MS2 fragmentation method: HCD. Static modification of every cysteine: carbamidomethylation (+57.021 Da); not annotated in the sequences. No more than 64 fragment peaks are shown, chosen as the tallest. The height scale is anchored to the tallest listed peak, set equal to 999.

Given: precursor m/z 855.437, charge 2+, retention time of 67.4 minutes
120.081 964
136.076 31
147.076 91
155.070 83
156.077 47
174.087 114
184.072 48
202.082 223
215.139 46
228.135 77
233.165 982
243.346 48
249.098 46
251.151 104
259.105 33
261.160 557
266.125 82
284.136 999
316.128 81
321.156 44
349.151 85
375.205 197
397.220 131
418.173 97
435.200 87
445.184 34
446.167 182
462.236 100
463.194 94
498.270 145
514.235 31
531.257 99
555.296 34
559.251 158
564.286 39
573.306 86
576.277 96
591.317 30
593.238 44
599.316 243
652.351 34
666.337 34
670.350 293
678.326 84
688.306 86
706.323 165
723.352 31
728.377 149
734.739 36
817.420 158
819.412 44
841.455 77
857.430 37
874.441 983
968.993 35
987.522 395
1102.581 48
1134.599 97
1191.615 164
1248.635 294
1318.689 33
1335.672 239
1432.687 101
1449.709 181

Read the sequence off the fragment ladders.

Precursor m/z 855.437 at 2+ works out to 1708.859 Da neutral mass.

The y series goes from the C-terminus, and its starting value is water plus a proton (19.018):
y1 147.076: +128.058 = Q
y2 284.136: +137.060 = H
y3 397.220: +113.084 = L/I
y4 498.270: +101.050 = T
y5 599.316: +101.046 = T
y6 670.350: +71.034 = A
y7 817.420: +147.070 = F
y8 874.441: +57.021 = G
y9 987.522: +113.081 = L/I
y10 1134.599: +147.077 = F
y11 1191.615: +57.016 = G
y12 1248.635: +57.020 = G
y13 1335.672: +87.037 = S
y14 1449.709: +114.037 = N
Delta (MH+ - last y): 260.16 = a gap, perhaps F + L/I

The b series is read from the N-terminus and starts from a proton (1.007):
b2 261.160: +260.153 = a gap, perhaps F + L/I
b3 375.205: +114.045 = N
b4 462.236: +87.031 = S
b 576.277: +114.041 = possibly N, or G + G
b 723.352: +147.075 = F

Reading, N- to C-terminus: <260.153>NSGGFLGFATTLHQ (unresolved stretches are given as masses). Mass does not tell L from I, so L stands for either.

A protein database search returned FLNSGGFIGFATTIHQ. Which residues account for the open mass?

FL accounts for the 260.153 gap (calc. 260.152).
Whole peptide: calculated 1708.857 Da, measured 1708.859.

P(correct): 0.99
Assignments: 147.076 y1, 284.136 y2, 397.220 y3, 498.270 y4, 599.316 y5, 670.350 y6, 817.420 y7, 874.441 y8, 987.522 y9, 1134.599 y10, 1191.615 y11, 1248.635 y12, 1335.672 y13, 1449.709 y14, 261.160 b2, 375.205 b3, 462.236 b4, 576.277 b6, 723.352 b7, 266.125 y2-H2O, 652.351 y6-H2O, 1432.687 y14-NH3, 559.251 b6-NH3, 706.323 b7-NH3, 819.412 b8-NH3, 233.165 a2, 174.087 internal-NS-CO, 184.072 internal-NS-H2O, 202.082 internal-NS, 215.139 internal-TI, 228.135 internal-LN, 251.151 internal-IH, 259.105 internal-NSG, 316.128 internal-NSGG, 349.151 internal-SGGF, 120.081 F immonium